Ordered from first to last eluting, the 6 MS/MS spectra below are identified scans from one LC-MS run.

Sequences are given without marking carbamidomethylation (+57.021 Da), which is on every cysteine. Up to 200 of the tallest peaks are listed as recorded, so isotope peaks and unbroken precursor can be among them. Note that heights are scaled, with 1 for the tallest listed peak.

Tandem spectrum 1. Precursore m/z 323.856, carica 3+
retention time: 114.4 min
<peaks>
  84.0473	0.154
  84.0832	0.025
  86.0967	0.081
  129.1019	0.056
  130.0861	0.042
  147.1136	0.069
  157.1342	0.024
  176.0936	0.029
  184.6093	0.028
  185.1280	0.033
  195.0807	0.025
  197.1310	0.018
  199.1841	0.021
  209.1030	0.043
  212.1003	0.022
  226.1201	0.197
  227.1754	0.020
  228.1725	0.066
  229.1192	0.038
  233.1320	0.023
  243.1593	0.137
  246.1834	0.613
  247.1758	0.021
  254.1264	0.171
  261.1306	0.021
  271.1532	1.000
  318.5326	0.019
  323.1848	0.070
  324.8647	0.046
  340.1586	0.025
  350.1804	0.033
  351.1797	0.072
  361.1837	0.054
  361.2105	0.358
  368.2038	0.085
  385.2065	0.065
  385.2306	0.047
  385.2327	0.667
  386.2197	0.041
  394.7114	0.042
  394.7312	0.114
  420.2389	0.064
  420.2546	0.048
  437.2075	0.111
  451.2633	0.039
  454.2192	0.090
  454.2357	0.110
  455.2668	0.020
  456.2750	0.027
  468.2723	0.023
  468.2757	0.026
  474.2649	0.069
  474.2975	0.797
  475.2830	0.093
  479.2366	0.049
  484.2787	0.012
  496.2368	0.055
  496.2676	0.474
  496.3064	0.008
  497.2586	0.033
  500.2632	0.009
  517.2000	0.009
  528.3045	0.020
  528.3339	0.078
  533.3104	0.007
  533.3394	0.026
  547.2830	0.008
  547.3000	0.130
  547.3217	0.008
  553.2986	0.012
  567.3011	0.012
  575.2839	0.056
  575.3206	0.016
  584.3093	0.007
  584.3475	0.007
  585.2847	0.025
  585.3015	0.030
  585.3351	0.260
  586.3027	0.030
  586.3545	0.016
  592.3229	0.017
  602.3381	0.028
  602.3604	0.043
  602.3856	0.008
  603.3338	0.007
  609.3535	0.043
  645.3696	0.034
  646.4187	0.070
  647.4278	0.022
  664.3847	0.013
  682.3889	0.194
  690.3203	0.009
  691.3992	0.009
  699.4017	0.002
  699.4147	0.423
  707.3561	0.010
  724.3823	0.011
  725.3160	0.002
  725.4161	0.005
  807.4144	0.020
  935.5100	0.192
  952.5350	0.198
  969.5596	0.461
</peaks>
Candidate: RNPQLDVK, confident, 99%
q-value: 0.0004; Measured neutral mass: 968.546 Da; Residues whose order the peaks leave open: R1-N2
What each peak is: 271.15 -> b(2); 474.30 -> y(4); 246.18 -> y(2); 496.27 -> b(4); 969.56 -> parent; 699.41 -> y(6); 361.21 -> y(3); 585.34 -> y(5)-NH3; 226.12 -> int(PQ); 682.39 -> y(6)-NH3; 254.13 -> b(2)-NH3; 84.05 -> imm Q-NH3; 243.16 -> a(2); 454.24 -> int(PQLD); 368.20 -> b(3); 86.10 -> imm L/I; 351.18 -> b(3)-NH3; 147.11 -> y(1); 228.17 -> y(2)-H2O; 129.10 -> y(1)-H2O; 479.24 -> b(4)-NH3; 602.36 -> y(5); 609.35 -> b(5); 130.09 -> y(1)-NH3; 229.12 -> int(LD); 176.09 -> b(3)-NH3++; 184.61 -> b(3)++; 456.28 -> y(4)-H2O; 84.08 -> imm K-NH3; 468.27 -> a(4); 592.32 -> b(5)-NH3; 553.30 -> int(PQLDV); 724.38 -> b(6); 707.36 -> b(6)-NH3; 584.35 -> y(5)-H2O

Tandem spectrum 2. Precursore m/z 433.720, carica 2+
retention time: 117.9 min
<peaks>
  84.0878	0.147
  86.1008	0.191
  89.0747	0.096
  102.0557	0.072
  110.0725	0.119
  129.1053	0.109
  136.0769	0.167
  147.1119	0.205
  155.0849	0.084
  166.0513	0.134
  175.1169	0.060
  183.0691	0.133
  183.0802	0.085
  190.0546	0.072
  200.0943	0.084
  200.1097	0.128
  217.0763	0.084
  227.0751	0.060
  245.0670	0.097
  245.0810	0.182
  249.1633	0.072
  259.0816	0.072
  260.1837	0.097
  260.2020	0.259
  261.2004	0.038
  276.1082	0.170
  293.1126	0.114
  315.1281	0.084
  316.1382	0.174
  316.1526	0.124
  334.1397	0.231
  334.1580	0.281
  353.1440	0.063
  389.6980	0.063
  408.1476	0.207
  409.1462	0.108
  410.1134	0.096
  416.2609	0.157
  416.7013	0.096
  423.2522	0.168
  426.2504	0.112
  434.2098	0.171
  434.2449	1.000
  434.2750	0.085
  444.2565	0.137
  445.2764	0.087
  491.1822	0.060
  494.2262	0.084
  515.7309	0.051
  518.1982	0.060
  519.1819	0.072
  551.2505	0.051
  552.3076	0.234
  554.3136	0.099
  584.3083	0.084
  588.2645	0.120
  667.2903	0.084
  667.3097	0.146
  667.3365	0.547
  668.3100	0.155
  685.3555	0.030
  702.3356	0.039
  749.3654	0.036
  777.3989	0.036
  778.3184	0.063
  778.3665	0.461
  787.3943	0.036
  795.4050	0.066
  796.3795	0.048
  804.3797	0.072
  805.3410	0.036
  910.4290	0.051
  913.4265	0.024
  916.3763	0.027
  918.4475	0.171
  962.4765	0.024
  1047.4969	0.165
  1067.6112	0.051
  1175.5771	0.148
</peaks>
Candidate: AQDEYIK, confident, 99%
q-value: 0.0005; Measured neutral mass: 865.425 Da; Residues whose order the peaks leave open: none
What each peak is: 667.34 -> y(5); 778.37 -> y(6)-NH3; 334.16 -> y(5)++; 260.20 -> y(2); 552.31 -> y(4); 408.15 -> int(DEY); 147.11 -> y(1); 423.25 -> y(3); 136.08 -> imm Y; 200.11 -> b(2); 129.11 -> y(1)-H2O; 409.15 -> int(DEY) 13C; 183.08 -> b(2)-NH3; 315.13 -> b(3); 102.06 -> imm E; 795.41 -> y(6); 389.70 -> y(6)-NH3++; 702.34 -> b(6)-H2O; 261.20 -> y(2) 13C; 777.40 -> y(6)-H2O

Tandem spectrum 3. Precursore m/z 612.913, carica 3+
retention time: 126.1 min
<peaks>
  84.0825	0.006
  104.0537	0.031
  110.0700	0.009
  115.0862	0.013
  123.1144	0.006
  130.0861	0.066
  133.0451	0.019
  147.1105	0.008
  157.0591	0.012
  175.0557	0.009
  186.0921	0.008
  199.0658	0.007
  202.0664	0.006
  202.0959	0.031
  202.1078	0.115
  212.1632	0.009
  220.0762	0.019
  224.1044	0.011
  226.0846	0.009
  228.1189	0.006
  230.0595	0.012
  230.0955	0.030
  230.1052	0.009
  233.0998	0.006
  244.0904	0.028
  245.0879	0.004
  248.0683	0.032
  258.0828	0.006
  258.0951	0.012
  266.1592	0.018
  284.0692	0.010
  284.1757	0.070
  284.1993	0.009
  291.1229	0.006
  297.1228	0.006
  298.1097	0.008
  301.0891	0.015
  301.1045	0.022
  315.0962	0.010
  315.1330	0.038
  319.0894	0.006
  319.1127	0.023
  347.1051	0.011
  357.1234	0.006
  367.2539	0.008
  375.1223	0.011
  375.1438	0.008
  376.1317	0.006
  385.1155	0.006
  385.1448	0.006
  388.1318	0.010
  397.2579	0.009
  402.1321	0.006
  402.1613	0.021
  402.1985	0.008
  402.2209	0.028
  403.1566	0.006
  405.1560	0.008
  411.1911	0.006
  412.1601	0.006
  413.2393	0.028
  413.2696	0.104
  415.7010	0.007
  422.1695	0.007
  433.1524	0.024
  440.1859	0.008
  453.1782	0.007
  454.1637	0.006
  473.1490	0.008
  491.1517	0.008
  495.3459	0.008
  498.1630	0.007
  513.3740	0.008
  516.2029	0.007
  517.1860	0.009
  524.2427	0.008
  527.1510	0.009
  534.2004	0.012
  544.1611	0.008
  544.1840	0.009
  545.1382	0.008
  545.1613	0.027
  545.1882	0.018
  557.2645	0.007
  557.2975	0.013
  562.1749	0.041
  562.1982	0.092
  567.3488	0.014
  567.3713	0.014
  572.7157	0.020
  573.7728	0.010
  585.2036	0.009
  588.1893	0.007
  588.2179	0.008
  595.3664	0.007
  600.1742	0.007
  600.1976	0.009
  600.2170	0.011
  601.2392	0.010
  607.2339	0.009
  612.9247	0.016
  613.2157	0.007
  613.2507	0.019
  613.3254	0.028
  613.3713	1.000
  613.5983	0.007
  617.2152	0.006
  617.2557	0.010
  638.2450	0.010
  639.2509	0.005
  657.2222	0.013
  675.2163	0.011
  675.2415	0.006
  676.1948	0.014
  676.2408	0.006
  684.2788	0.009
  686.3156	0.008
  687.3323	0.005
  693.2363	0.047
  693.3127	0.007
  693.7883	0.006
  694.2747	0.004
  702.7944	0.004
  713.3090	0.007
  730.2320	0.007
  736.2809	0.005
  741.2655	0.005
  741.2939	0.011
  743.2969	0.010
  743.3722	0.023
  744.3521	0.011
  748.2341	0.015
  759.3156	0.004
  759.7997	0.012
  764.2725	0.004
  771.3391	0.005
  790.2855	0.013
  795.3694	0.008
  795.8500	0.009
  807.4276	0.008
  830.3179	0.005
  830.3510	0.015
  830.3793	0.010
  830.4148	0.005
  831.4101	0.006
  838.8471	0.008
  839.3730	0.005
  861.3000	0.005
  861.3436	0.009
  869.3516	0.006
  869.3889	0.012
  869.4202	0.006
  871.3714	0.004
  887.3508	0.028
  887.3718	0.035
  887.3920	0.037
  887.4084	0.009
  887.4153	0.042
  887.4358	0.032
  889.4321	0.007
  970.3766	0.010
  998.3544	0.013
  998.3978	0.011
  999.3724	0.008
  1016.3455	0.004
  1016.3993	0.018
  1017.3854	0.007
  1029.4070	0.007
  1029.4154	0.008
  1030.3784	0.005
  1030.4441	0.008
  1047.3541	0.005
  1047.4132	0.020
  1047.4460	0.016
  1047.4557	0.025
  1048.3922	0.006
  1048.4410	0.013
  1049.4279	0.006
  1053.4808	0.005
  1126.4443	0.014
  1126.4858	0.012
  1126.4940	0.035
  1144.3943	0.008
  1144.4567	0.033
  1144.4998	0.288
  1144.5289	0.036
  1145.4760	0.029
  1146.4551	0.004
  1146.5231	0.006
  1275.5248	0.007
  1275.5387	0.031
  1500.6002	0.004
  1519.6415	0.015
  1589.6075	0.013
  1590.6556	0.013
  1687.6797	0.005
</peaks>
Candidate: CSANEMPCGSGECIHK, confident, 99%
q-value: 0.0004; Measured neutral mass: 1835.717 Da; Residues whose order the peaks leave open: none
What each peak is: 1144.50 -> y(10); 562.20 -> b(5); 284.18 -> y(2); 130.09 -> y(1)-NH3; 693.24 -> b(6); 315.13 -> int(ANE); 248.07 -> b(2); 104.05 -> imm M; 1275.54 -> y(11); 230.10 -> int(PC-CO); 244.09 -> int(NE); 545.16 -> b(5)-NH3; 433.15 -> b(4); 743.37 -> y(6); 319.11 -> b(3); 402.16 -> int(SANE); 133.05 -> a(1); 220.08 -> a(2); 266.16 -> y(2)-H2O; 1047.45 -> y(9); 301.09 -> b(3)-H2O; 830.35 -> y(15)-NH3++; 676.19 -> b(6)-NH3; 790.29 -> b(7); 557.30 -> y(4); 1048.44 -> y(9) 13C; 1589.61 -> y(14); 230.06 -> b(2)-H2O; 258.10 -> int(PC); 534.20 -> a(5); 869.39 -> y(8)-H2O; 1126.49 -> y(10)-H2O; 759.80 -> y(13)++; 347.11 -> int(GEC); 675.22 -> b(6)-H2O; 830.38 -> y(7); 638.25 -> y(11)++; 110.07 -> imm H; 544.18 -> b(5)-H2O; 607.23 -> parent-NH3+++; 397.26 -> y(3); 226.08 -> int(NE-H2O); 887.41 -> y(8); 588.22 -> int(PCGSGE); 686.32 -> y(5); 524.24 -> y(9)++; 1030.44 -> y(9)-NH3; 838.85 -> y(15)++; 186.09 -> int(AN); 1029.42 -> y(9)-H2O; 147.11 -> y(1); 405.16 -> a(4); 415.70 -> y(7)++; 84.08 -> imm K-NH3; 291.12 -> a(3); 693.79 -> y(12)-H2O++; 297.12 -> int(ANE-H2O); 1049.43 -> y(9) 13C2; 702.79 -> y(12)++; 694.27 -> y(12)-NH3++; 1500.60 -> y(13)-H2O

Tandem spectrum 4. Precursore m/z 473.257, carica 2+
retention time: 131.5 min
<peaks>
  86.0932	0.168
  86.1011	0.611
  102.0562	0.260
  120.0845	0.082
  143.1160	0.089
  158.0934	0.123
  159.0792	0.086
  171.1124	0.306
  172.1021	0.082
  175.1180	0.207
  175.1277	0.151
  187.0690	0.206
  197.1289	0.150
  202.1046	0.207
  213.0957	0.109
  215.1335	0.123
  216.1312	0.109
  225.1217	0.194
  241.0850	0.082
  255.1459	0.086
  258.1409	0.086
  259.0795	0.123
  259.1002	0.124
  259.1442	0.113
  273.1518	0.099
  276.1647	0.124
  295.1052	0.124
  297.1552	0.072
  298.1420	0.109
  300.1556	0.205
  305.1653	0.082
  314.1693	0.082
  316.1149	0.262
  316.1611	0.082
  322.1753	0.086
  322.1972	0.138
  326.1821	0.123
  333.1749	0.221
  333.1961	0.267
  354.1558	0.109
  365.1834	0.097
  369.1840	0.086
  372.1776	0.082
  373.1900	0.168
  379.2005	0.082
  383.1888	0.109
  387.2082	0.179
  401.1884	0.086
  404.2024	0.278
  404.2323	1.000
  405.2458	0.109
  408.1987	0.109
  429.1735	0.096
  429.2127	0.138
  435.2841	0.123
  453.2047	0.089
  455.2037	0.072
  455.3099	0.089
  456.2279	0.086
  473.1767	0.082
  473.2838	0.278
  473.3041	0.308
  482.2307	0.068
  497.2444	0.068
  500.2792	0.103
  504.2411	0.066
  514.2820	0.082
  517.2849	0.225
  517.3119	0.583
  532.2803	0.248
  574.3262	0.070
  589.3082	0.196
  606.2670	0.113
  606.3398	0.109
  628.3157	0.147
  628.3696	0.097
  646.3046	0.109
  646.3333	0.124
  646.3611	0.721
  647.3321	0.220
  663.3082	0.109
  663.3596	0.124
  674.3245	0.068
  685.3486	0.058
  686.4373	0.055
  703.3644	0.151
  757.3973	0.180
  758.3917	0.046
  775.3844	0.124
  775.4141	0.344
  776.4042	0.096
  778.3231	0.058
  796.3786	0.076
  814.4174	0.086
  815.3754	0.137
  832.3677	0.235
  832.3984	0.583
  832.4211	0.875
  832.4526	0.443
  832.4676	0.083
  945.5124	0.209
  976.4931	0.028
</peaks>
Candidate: LGEEIAGTR, confident, 99%
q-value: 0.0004; Measured neutral mass: 944.499 Da; Residues whose order the peaks leave open: none
What each peak is: 404.23 -> y(4); 832.42 -> y(8); 646.36 -> y(6); 517.31 -> y(5); 171.11 -> b(2); 333.20 -> y(3); 316.11 -> int(GEE); 102.06 -> imm E; 945.51 -> parent; 175.12 -> y(1); 300.16 -> b(3); 757.40 -> y(7)-H2O; 387.21 -> y(4)-NH3; 86.09 -> a(1); 429.21 -> b(4); 815.38 -> y(8)-NH3; 276.16 -> y(2); 775.38 -> y(7); 158.09 -> y(1)-NH3; 259.14 -> y(2)-NH3; 408.20 -> y(8)-NH3++; 500.28 -> y(5)-NH3; 143.12 -> a(2); 814.42 -> y(8)-H2O; 316.16 -> y(3)-NH3; 314.17 -> int(EIA); 372.18 -> int(EEI); 379.20 -> y(7)-H2O++; 758.39 -> y(7)-H2O 13C

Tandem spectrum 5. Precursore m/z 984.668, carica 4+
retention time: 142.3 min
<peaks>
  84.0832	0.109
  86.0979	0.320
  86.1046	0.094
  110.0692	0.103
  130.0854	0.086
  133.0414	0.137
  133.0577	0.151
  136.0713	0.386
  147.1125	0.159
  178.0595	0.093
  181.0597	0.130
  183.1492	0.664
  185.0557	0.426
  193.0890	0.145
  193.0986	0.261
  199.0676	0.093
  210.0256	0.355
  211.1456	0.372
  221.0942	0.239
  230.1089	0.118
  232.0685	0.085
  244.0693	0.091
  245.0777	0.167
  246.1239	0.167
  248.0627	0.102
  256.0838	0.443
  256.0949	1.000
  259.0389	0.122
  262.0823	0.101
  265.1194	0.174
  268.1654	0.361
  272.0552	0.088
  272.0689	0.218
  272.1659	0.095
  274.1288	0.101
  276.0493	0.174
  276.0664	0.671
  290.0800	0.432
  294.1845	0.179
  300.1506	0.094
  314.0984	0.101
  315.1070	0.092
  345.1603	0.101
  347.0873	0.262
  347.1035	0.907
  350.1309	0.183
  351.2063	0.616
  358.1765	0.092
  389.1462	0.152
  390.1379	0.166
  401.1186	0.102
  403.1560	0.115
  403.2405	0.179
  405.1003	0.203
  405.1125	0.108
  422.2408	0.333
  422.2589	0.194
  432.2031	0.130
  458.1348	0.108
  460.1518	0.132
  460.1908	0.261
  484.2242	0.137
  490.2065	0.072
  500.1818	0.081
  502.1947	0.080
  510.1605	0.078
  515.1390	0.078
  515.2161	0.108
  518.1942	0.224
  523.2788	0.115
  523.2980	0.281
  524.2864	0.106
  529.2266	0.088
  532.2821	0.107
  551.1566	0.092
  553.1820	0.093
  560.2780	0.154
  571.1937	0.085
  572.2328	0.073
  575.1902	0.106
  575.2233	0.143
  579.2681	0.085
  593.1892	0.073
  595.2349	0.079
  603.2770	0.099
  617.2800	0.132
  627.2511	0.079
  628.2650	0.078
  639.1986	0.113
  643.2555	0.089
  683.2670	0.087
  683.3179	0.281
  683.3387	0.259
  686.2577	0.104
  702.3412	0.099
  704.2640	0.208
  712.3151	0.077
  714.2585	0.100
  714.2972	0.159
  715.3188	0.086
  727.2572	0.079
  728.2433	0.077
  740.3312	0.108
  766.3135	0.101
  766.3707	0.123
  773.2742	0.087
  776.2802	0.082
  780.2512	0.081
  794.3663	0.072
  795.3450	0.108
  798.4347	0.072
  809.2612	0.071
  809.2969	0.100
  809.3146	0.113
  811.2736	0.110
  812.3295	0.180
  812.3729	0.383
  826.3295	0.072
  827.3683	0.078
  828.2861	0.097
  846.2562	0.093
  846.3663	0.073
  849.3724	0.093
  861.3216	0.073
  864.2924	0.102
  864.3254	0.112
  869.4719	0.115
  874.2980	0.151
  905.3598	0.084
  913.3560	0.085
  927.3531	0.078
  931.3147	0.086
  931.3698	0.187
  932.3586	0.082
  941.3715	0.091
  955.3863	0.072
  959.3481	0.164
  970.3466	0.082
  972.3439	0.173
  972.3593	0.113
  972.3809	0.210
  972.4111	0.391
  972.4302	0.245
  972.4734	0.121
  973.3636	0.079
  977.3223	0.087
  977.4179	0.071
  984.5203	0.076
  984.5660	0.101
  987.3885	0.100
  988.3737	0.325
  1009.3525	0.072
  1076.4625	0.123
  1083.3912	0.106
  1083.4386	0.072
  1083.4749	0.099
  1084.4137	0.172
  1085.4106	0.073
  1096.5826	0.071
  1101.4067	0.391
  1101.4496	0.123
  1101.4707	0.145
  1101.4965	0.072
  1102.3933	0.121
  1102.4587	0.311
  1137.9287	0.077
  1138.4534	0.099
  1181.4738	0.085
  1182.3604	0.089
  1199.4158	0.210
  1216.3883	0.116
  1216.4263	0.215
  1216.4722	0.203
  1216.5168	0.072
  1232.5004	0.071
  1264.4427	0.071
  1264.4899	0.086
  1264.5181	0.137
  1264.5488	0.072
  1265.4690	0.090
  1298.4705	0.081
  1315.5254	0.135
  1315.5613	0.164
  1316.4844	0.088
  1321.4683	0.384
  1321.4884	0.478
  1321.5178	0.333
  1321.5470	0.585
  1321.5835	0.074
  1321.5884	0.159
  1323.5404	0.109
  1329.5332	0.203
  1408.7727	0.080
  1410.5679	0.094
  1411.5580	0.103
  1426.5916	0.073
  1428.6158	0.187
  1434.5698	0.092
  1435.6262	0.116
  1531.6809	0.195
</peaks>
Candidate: DCAIDECLVNNGGCSHTCLDLPIGYECECTAGFK, confident, 99%
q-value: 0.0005; Measured neutral mass: 3934.643 Da; Residues whose order the peaks leave open: D1-C2, N10-L21
What each peak is: 347.10 -> b(3); 276.07 -> b(2); 351.21 -> y(3); 812.37 -> y(7); 268.17 -> int(PIG); 1321.52 -> y(11); 422.24 -> y(4); 86.10 -> imm L/I; 683.32 -> y(6); 460.19 -> b(4); 518.19 -> int(IDEC); 972.38 -> y(8); 704.26 -> b(6); 1531.68 -> y(13); 294.18 -> y(2); 1084.41 -> y(9)-NH3; 959.35 -> b(8)-H2O; 147.11 -> y(1); 560.28 -> int(PIGYE); 575.22 -> b(5); 133.04 -> imm C(cam); 1264.52 -> y(10); 1076.46 -> b(9); 1101.45 -> y(9); 523.28 -> y(5); 84.08 -> imm K-NH3; 405.11 -> int(DEC); 795.35 -> y(7)-NH3; 686.26 -> b(6)-H2O; 864.29 -> b(7); 248.06 -> a(2); 345.16 -> int(CAI); 766.31 -> y(13)++; 846.26 -> b(7)-H2O; 551.16 -> int(CECT); 1434.57 -> y(12); 130.09 -> y(1)-NH3; 1137.93 -> b(20)-NH3++; 1085.41 -> y(9)-NH3 13C; 490.21 -> int(TCLD); 794.37 -> y(7)-H2O; 955.39 -> y(8)-NH3; 1083.44 -> y(9)-H2O; 977.42 -> b(8)

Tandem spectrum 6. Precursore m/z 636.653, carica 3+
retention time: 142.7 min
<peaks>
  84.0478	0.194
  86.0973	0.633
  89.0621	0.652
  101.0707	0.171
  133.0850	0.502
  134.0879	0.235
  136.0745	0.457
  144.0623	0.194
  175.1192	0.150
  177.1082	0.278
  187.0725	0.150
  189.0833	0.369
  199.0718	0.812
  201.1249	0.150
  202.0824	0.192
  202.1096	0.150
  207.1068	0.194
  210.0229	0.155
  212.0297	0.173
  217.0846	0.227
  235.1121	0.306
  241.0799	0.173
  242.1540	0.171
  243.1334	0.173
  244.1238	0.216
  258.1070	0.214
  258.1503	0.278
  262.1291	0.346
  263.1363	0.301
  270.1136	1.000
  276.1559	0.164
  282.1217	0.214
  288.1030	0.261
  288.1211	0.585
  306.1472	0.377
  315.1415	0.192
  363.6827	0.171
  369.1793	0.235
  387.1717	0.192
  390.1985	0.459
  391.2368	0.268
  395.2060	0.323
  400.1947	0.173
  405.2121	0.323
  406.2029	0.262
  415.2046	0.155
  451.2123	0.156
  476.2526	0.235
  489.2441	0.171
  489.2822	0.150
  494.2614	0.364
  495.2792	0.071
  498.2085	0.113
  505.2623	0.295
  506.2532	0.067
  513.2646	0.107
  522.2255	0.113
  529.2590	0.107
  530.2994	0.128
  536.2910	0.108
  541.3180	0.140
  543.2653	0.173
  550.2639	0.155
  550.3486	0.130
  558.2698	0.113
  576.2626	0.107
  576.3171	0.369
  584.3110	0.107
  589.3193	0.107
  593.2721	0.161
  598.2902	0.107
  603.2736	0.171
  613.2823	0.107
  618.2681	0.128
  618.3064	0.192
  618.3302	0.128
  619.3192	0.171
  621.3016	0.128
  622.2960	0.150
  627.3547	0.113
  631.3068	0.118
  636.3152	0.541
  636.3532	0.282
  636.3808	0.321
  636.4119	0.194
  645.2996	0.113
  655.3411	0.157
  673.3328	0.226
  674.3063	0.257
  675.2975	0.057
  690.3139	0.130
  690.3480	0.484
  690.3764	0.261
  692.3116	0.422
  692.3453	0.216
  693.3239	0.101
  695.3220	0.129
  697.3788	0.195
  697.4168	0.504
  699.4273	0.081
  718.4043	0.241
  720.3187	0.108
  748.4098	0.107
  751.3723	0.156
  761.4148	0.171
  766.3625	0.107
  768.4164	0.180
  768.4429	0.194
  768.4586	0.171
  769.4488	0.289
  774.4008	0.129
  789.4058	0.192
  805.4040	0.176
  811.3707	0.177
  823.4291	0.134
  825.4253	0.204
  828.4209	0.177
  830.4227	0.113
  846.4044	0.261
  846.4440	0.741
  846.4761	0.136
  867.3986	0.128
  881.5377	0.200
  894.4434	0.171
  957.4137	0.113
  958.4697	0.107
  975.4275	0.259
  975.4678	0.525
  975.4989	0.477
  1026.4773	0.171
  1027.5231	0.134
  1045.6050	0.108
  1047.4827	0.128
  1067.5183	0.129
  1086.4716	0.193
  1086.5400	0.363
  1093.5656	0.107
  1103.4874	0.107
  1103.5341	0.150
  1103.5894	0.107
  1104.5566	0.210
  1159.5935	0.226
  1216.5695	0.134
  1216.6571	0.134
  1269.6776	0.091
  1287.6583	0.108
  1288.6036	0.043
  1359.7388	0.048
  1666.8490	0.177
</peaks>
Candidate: DTAVYAAIQEGVNSVNEK, confident, 99%
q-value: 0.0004; Measured neutral mass: 1906.937 Da; Residues whose order the peaks leave open: D1-T2, V4-Y5, E17-K18
What each peak is: 270.11 -> b(3)-H2O; 199.07 -> b(2)-H2O; 846.44 -> y(8); 86.10 -> imm L/I; 288.12 -> b(3); 975.47 -> y(9); 690.35 -> y(6); 390.20 -> y(3); 136.07 -> imm Y; 692.31 -> b(7); 306.15 -> int(YAA); 576.32 -> y(5); 189.08 -> a(2); 1086.54 -> y(10)-NH3; 405.21 -> int(AVYA); 395.21 -> y(7)++; 235.11 -> int(YA); 263.14 -> int(VY); 258.15 -> y(2)-H2O; 674.31 -> b(7)-H2O; 369.18 -> b(4)-H2O; 217.08 -> b(2); 673.33 -> y(6)-NH3; 258.11 -> int(QE); 202.08 -> int(NS); 789.41 -> y(7); 828.42 -> y(8)-H2O; 805.40 -> b(8); 543.27 -> y(10)-H2O++; 101.07 -> imm Q; 242.15 -> int(IQ); 603.27 -> b(6)-H2O; 276.16 -> y(2); 415.20 -> y(8)-NH3++; 550.26 -> b(5); 187.07 -> int(EG); 489.28 -> y(4); 1103.53 -> y(10); 1216.66 -> y(11); 621.30 -> b(6); 558.27 -> y(5)-H2O; 1287.66 -> y(12); 958.47 -> y(9)-NH3; 693.32 -> b(7) 13C; 1269.68 -> y(12)-H2O

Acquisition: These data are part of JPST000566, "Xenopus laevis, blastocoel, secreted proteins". This sample is of Xenopus laevis origin. Digested with trypsin.